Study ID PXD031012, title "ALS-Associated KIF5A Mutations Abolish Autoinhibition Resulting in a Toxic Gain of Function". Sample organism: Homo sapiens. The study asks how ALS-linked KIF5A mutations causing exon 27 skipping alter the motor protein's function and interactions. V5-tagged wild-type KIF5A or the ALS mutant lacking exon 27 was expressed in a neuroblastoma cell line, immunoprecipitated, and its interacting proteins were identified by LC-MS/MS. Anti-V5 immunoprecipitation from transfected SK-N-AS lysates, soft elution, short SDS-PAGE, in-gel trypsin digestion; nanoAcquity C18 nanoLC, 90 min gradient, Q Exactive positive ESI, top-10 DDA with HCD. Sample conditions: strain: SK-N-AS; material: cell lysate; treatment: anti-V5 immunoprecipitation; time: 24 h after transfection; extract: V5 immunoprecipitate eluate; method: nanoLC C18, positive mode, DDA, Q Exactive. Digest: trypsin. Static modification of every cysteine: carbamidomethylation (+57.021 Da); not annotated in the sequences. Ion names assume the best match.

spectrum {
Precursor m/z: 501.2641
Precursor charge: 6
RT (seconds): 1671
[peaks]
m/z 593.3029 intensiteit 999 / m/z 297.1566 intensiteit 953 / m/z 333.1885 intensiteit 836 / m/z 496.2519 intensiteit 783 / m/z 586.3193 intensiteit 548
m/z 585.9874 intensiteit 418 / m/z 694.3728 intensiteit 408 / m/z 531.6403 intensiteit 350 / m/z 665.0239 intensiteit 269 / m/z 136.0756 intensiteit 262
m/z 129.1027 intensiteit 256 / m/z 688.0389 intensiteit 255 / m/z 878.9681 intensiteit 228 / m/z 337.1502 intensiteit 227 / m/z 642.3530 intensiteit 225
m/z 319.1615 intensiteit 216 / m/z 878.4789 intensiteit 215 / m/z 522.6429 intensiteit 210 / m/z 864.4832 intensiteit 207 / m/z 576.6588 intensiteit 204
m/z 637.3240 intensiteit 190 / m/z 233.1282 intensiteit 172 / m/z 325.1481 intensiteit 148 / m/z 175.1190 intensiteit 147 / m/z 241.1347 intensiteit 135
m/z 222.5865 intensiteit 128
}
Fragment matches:
593.3029  y5
297.1566  y5 2+
333.1885  y3
496.2519  y4
586.3193  b16 3+ isotope
585.9874  b16 3+
531.6403  b15 3+
136.0756  imm Y
319.1615  b6 2+
878.4789  b16 2+
637.3240  b6
175.1190  y1
Match: RGHSAQIAKPVRPGHYPASSPTNPYGTR
Confidence: very likely
Mods: none
Formula: C131H204N44O38
Theoretical neutral mass: 3001.5383 Da
Error: +0.9 ppm
From protein: Kinesin heavy chain isoform 5A (KIF5A, Q12840)
Species: Homo sapiens
Stretches of unproven order: R1-Q6, I7-H15, P17-N23, G26-T27